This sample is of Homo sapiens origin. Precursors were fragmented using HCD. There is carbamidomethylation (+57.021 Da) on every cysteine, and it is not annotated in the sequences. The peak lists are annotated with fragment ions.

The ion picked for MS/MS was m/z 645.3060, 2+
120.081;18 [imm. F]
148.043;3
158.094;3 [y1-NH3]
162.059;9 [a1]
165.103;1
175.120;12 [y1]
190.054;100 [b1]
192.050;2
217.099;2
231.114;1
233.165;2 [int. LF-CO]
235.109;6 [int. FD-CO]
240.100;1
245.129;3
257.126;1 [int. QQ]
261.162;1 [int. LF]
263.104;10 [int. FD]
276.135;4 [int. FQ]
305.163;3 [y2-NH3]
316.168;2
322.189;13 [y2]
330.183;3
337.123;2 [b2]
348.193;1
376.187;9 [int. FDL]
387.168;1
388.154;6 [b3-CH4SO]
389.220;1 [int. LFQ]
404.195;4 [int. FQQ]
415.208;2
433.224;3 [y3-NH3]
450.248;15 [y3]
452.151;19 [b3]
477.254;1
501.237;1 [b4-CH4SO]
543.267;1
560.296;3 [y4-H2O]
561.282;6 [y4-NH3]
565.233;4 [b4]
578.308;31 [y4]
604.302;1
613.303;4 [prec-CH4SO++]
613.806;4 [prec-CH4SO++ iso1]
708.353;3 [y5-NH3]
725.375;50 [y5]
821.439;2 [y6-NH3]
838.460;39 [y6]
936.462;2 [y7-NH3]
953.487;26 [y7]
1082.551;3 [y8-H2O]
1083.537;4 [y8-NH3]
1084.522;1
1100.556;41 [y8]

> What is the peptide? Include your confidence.
[Acetyl]-M[Oxidation]FDLFQQFR
How sure: very strong

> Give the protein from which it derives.
Serpin B3 (SERPINB3, P29508), residues 12 to 20; number of other genes with the same peptide: 1.

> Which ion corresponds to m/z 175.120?
That peak, m/z 175.120, is y1: the last residue (R), charge 1+.